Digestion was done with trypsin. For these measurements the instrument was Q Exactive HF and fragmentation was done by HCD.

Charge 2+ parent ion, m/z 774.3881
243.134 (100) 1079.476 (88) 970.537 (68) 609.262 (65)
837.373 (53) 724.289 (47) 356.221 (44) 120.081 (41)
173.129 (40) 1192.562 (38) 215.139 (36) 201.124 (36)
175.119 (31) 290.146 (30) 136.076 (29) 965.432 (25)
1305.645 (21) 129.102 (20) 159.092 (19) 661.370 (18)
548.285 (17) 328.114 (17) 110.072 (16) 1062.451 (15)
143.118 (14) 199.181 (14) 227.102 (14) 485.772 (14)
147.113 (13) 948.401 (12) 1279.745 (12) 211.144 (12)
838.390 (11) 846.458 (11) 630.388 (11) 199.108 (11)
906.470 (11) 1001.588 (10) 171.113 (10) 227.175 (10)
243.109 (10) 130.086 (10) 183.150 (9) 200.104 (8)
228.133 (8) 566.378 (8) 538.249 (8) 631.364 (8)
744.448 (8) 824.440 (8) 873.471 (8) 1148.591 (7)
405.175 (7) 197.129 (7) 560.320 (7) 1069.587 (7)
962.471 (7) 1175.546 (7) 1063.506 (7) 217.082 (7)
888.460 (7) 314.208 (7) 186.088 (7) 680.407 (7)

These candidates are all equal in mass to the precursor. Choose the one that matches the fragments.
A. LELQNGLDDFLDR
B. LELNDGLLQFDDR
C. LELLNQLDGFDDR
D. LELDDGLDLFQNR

C.

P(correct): 99%
Identified fragments: 120.081 Imm-F, 175.119 y1, 199.181 int LL-CO, 215.139 a2, 227.175 int LL, 228.133 int LN, 243.109 int NQ, 243.134 b2, 290.146 y2, 356.221 b3, 405.175 y3, 609.262 y5, 724.289 y6, 837.373 y7, 948.401 y8-NH3, 965.432 y8, 1062.451 y9-NH3, 1079.476 y9, 1192.562 y10, 1305.645 y11